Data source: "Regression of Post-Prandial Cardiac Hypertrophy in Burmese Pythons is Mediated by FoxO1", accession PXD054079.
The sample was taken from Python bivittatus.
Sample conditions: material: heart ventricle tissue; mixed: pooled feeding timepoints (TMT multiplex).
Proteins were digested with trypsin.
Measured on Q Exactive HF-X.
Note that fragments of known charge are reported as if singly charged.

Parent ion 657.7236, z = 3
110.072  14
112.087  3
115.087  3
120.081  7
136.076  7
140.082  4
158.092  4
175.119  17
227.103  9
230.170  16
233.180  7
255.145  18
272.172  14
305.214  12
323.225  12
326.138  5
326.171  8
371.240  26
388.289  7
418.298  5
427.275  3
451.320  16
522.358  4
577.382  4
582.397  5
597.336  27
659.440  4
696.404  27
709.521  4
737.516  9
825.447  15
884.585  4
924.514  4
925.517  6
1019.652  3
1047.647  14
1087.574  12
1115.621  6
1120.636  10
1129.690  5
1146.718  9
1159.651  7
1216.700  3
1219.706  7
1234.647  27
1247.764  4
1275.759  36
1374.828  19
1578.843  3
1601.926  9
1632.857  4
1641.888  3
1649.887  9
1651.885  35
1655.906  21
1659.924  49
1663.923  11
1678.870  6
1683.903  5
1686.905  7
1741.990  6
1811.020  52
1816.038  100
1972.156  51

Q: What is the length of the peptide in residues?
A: 11 amino acid residues.

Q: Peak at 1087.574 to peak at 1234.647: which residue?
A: A difference of 147.073 is observed; it matches phenylalanine (F), residue mass 147.068.

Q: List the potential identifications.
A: [TMTpro]-K[TMTpro]FYVEVPEVPR, 99%

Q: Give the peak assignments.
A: 112.087 Imm-R-NH3; 120.081 Imm-F; 136.076 Imm-Y; 158.092 y1-NH3; 175.119 y1; 255.145 y2-NH3; 272.172 y2; 305.214 tag ion; 326.171 int EVP; 371.240 y3; 597.336 y5; 696.404 y6; 709.521 a1; 737.516 b1; 825.447 y7; 884.585 b2; 924.514 y8; 1019.652 a3; 1047.647 b3; 1087.574 y9; 1129.690 b4-NH3; 1146.718 b4; 1234.647 y10; 1247.764 a5; 1275.759 b5; 1374.828 b6

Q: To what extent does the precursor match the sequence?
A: Against the calculated m/z of 657.7235, the error is +0.2 ppm.

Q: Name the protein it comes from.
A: Titin (TTN, A0A9F5I8Y1), residues 8881 to 8891.

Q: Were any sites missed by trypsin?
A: Total missed: 1 (after K1).

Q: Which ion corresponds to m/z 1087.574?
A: m/z 1087.574: y9, the last 9 residues (YVEVPEVPR), charge 1+.